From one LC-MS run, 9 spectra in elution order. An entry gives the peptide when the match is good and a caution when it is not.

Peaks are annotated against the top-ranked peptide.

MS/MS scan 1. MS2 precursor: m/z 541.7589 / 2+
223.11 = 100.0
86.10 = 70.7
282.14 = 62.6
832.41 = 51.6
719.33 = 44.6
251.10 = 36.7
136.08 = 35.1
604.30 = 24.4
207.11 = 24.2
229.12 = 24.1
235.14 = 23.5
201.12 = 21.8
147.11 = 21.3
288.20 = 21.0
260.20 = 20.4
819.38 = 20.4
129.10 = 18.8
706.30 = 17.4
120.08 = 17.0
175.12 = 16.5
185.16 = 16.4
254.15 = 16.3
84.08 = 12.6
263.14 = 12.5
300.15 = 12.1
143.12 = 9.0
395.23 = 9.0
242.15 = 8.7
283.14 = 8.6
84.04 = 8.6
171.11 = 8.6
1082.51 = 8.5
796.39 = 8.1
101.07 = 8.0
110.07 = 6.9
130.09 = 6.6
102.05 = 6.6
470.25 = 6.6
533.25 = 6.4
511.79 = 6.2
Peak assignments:
175.12,y1 +R
470.25,y4 +GHT
283.14,b3 +PGQ
533.25,prec-NH3++
84.04,immonium Q-NH3
86.10,immonium L/I
101.07,immonium Q
110.07,immonium H
Match: PGQC(+57.02)GIGHTR
Estimated confidence: 40%
Lower-ranked matches: none in contention

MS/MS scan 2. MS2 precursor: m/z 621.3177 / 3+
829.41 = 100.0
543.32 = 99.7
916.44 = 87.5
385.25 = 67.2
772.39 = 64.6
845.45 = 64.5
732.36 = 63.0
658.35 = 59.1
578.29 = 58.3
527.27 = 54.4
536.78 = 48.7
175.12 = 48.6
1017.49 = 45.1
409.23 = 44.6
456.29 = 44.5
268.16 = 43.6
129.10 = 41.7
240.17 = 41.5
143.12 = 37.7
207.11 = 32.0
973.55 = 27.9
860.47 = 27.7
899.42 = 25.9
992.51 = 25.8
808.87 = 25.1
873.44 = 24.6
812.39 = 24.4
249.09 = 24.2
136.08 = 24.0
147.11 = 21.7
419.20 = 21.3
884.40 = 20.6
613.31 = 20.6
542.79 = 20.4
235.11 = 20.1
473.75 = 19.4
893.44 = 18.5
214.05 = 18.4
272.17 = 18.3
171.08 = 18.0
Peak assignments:
175.12,y1 +R
385.25,y3 +PL
456.29,y4 +A
543.32,y5 +S
658.35,y6 +D
772.39,y7 +N
829.41,y8 +G
916.44,y9 +S
1017.49,y10 +T
235.11,b2 +FS
578.29,b5 +SK(+57.02)A
732.36,b7 +PG
845.45,b8 +I
473.75,b9++ +T
812.39,y8-NH3
899.42,y9-NH3
207.11,a2
268.16,internal PGI
Match: FSSK(+57.02)APGITSGNDSAPLR
Estimated confidence: 50%
Lower-ranked matches: (+57.02)-FSSKAPGITSGNDSAPLR (prob. 20%)
Localization is not certain.

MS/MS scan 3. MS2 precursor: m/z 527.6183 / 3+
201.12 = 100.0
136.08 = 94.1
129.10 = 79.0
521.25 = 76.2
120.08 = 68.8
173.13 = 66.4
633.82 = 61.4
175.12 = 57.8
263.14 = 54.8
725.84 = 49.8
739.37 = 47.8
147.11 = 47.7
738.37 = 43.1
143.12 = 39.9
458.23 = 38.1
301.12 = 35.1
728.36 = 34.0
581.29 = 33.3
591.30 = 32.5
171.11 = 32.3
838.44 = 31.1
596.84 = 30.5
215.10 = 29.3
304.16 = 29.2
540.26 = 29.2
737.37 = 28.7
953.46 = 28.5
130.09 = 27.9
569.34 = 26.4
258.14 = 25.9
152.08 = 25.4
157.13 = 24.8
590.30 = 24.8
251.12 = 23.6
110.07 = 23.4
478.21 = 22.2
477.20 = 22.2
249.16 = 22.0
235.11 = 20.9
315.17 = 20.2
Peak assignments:
147.11,y1 +K
633.82,y12++
201.12,b2 +LS
129.10,y1-H2O
130.09,y1-NH3
258.14,y2-H2O
540.26,y10-NH3++
173.13,a2
301.12,internal DNA
110.07,immonium H
Match: LSIGLQDNAHALAEK selected as M+1
Estimated confidence: 60%
Lower-ranked matches: none in contention

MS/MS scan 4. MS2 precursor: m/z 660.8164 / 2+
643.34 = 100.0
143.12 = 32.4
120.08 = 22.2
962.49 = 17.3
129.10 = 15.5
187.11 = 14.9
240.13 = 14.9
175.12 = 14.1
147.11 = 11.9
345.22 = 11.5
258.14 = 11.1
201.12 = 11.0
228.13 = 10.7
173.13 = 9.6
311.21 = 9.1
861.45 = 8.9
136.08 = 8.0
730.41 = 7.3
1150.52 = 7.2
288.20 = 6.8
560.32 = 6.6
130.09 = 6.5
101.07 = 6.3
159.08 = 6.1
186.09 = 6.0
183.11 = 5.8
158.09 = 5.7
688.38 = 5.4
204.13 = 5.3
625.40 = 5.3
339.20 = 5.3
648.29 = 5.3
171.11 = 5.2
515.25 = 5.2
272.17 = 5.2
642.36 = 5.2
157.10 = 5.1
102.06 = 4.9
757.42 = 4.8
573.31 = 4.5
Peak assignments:
147.11,y1 +K
648.29,y5
1150.52,y10
171.11,b1 +(+57.02)-I
228.13,b2 +G
129.10,y1-H2O
130.09,y1-NH3
258.14,y2-H2O
143.12,a1
102.06,immonium E
Match: (+57.02)-IGANM(+15.99)IWDAEK
Estimated confidence: 40%
Lower-ranked matches: none in contention

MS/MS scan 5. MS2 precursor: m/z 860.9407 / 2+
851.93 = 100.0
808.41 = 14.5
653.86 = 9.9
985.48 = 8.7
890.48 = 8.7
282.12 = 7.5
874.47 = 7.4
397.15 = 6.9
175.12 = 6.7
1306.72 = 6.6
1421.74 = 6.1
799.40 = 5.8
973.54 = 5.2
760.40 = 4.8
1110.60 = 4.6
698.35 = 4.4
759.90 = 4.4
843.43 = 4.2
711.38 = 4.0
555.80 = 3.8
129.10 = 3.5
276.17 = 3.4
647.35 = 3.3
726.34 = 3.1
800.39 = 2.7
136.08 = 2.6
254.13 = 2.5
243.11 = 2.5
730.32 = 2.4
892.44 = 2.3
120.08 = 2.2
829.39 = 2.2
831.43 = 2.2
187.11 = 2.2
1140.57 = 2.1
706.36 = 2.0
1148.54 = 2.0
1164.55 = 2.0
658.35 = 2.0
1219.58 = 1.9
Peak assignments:
175.12,y1 +R
276.17,y2 +T
647.35,y7
874.47,y9 +NI
973.54,y10 +V
1110.60,y11 +H
555.80,y11++
1306.72,y13 +PV
653.86,y13++
1421.74,y14 +D
711.38,y14++
759.90,y15++ +P
282.12,b2-H2O
397.15,b3-H2O
730.32,b6-H2O
829.39,b7-H2O
851.93,prec-H2O++
760.40,y15++ isotope
Match: W(+15.99)PDPVHVNITGGGVTR
Estimated confidence: 75%
Lower-ranked matches: none in contention

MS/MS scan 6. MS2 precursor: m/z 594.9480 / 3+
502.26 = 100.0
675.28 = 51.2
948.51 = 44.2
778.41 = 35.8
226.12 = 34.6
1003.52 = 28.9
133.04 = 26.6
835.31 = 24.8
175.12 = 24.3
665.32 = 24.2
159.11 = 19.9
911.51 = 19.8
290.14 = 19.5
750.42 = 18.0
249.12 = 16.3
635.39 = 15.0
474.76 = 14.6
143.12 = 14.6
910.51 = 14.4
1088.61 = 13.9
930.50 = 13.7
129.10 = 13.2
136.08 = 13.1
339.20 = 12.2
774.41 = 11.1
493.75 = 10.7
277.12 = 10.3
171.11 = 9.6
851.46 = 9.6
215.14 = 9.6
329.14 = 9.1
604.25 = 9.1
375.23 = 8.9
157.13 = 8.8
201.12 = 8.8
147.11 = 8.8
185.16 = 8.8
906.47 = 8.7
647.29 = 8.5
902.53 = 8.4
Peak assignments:
175.12,y1 +R
375.23,y3 +SI
635.39,y5 +FL
750.42,y6 +D
851.46,y7 +T
948.51,y8 +P
474.76,y8++
604.25,b4
675.28,b5 +A
835.31,b6 +C(+57.02)
930.50,y8-H2O
329.14,b5-H2O++
133.04,immonium C(cam)
Match: (+57.02)-RC(+57.02)ETAC(+57.02)PTDFLSIR
Estimated confidence: 65%
Lower-ranked matches: RC(+57.02)E(+57.02)TAC(+57.02)PTDFLSIR (prob. 10%)
Localization is not certain.

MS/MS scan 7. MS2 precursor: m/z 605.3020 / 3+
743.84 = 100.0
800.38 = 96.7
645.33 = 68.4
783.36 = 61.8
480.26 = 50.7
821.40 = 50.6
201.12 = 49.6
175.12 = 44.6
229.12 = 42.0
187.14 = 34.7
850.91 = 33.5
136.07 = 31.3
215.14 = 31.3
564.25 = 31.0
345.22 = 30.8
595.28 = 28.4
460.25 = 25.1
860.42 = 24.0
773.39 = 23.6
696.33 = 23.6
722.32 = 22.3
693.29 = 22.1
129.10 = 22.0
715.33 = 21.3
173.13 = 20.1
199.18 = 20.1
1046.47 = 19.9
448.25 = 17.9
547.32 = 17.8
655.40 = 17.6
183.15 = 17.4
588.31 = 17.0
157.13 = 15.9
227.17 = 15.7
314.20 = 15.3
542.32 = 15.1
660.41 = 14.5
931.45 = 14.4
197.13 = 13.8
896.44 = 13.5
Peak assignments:
175.12,y1 +R
480.26,y4 +GTF
595.28,y5 +D
696.33,y6 +T
783.36,y7 +S
896.44,y8 +L
715.33,y13++
743.84,y14++ +G
800.38,y15++ +I
850.91,y16++ +T
215.14,b2 +LT
722.32,b7
821.40,b8 +V
197.13,b2-H2O
187.14,a2
173.13,internal LS-CO
201.12,internal LS
229.12,internal EV
Match: LTIGGEEVPLSTDGTFR with a sodium ion in place of a proton (+21.982 Da) (unlocalised)
Estimated confidence: 90%
Lower-ranked matches: none in contention

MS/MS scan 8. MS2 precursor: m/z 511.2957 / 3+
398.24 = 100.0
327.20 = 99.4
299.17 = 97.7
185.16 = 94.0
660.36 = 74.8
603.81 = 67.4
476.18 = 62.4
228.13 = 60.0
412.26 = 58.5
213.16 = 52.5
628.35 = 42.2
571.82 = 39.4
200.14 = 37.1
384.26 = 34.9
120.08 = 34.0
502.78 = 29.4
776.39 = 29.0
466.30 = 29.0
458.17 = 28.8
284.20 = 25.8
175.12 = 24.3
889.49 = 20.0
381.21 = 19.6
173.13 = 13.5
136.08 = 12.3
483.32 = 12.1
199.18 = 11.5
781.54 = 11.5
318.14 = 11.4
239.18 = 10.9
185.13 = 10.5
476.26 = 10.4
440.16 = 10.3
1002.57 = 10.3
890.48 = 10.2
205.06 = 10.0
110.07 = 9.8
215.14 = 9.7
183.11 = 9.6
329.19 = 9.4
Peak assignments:
175.12,y1 +R
329.19,y3 +GP
476.26,y4 +F
776.39,y6 +DK(+57.02)
889.49,y7 +L
1002.57,y8 +L
603.81,y10++ +GM(+15.99)
660.36,y11++ +I
213.16,b2 +VL
571.82,y10-CH4SO++
628.35,y11-CH4SO++
466.30,b5-CH4SO
185.16,a2
284.20,internal LIG
318.14,internal IGM(+15.99)
120.08,immonium F
Match: VLIGM(+15.99)LLDK(+57.02)FGPR
Estimated confidence: 60%
Lower-ranked matches: VLIGM(+15.99)LLD(+57.02)KFGPR (prob. 10%)
Localization is not certain.

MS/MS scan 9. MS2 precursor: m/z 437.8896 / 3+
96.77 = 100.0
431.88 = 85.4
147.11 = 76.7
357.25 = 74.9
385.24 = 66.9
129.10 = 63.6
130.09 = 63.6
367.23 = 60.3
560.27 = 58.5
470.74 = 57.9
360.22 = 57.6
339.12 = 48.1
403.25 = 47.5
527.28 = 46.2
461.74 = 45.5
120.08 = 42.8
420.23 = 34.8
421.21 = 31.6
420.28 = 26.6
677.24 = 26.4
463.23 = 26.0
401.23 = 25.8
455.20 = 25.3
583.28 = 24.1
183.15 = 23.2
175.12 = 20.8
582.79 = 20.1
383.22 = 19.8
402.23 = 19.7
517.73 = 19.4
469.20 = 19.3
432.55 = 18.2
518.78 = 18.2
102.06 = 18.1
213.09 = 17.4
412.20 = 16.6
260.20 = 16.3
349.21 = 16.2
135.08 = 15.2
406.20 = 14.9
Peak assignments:
147.11,y1 +K
260.20,y2 +L
357.25,y3 +P
421.21,y7++
470.74,y8++ +V
527.28,y9++ +L
129.10,y1-H2O
130.09,y1-NH3
412.20,y7-H2O++
461.74,y8-H2O++
518.78,y9-NH3++
677.24,b6-H2O
102.06,a1
431.88,prec-H2O+++
120.08,immonium F
Match: EELVADFLPLK and a potassium ion in place of a proton (+37.956 Da), position not fixed by the fragments
Estimated confidence: 90%
Lower-ranked matches: none in contention

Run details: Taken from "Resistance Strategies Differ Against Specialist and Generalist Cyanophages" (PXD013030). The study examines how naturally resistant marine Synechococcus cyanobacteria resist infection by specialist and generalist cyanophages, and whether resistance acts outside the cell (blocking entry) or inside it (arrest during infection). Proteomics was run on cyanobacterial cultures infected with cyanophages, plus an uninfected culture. Sample conditions: organism: Synechococcus; treatment: cyanophage infection. The enzyme used for digestion was trypsin. Fragmentation was carried out by HCD, with Q Exactive as the instrument.